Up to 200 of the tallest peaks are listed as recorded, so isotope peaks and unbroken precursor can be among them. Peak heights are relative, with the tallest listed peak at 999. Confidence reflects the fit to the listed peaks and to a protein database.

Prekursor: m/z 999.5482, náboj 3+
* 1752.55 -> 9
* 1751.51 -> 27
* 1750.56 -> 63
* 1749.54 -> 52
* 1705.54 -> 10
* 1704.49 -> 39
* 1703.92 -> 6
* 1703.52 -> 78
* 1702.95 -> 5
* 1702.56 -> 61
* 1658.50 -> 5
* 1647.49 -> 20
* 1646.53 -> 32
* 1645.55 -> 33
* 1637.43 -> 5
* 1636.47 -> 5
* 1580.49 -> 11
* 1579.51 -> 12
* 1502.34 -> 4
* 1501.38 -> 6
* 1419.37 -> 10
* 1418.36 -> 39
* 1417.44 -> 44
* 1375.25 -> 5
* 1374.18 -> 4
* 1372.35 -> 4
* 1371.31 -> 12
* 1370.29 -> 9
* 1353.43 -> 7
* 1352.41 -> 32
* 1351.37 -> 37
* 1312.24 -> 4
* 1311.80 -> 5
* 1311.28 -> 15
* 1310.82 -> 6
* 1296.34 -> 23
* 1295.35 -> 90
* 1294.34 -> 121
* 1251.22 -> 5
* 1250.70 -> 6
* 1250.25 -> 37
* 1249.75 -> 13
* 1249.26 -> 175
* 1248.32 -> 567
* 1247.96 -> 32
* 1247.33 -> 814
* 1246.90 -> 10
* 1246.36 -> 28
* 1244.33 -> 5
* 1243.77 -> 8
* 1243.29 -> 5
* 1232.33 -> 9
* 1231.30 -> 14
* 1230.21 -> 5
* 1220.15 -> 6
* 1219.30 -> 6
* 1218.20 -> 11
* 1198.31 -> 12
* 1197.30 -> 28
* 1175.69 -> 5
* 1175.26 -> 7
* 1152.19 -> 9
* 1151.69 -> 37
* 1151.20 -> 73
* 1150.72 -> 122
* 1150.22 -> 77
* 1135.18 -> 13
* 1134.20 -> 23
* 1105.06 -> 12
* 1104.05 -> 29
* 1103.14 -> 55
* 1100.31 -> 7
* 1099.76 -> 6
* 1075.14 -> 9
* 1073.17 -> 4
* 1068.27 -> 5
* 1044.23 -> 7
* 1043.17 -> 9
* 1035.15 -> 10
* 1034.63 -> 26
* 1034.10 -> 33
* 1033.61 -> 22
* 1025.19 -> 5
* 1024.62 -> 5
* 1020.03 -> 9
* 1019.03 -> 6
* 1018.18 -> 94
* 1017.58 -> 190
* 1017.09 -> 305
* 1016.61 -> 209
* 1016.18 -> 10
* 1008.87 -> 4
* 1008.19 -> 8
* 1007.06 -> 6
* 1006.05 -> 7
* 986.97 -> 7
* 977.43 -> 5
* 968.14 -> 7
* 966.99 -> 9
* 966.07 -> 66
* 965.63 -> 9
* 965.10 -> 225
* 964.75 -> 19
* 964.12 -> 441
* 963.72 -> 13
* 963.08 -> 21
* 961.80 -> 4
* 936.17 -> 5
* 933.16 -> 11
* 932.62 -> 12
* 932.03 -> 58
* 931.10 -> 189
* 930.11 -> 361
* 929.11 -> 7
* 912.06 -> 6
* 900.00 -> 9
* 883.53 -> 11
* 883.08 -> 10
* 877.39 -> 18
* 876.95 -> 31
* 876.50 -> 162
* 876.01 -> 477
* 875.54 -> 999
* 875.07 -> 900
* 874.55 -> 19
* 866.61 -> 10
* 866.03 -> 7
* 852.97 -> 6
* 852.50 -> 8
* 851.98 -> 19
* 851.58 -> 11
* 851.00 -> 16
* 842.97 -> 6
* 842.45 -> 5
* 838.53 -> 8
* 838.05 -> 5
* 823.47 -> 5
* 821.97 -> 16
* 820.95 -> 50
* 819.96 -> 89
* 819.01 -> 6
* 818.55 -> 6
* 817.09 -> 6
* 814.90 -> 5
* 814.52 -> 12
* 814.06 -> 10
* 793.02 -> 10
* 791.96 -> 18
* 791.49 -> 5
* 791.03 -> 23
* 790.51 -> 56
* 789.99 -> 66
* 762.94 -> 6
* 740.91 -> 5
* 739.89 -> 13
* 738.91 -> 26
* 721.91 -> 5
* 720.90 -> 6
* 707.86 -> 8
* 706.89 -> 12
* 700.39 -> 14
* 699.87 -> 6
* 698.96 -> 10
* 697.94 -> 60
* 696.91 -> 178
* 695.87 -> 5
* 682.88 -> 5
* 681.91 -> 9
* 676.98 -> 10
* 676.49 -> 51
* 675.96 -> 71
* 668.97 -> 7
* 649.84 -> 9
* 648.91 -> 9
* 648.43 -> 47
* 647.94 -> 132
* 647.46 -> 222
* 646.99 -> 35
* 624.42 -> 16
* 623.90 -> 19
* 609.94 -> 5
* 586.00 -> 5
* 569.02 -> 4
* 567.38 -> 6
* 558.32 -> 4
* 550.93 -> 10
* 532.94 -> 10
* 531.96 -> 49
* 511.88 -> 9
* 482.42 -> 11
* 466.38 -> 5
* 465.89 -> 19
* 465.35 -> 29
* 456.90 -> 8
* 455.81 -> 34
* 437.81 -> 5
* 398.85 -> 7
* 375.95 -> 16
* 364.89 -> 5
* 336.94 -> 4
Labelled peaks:
875.54,y16++
1247.33,b11
964.12,b8
930.11,y7
1017.09,y19++
647.46,y11++
931.10,y7 iso1
696.91,b5
1150.72,y22++
1294.34,y11
1295.35,y11 iso1
789.99,y14++
1750.56,y16 iso1
1702.56,b16
697.94,b5 iso1
1749.54,y16
531.96,y3
1417.44,b13
1418.36,b13 iso1
1351.37,y12
646.99,y4
1645.55,b15
1646.53,b15 iso1
1352.41,y12 iso1
1197.30,y10
1134.20,b10
1033.61,b20++
1135.18,b10 iso1
1198.31,y10 iso1
532.94,y3 iso1
Proposed peptide: (tmt)-GPQGQPGLP(ox)GLP(ox)GPMGPPGLP(ox)GIDGVK(tmt)
Certainty: favoured, 70%
Other contenders: another sequence or form - outside chance, 30%
Measured neutral mass: 2995.623 Da

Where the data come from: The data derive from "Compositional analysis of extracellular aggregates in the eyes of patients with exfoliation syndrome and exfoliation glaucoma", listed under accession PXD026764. The sample was taken from Homo sapiens. Recorded for this sample: material: lens capsule; fraction: 29% acetonitrile elution step. The proteins had been digested by trypsin. Mass spectrometer: Orbitrap Fusion. Fragmentation method: CID. Fragment masses are of low resolution, good to about 0.5 m/z.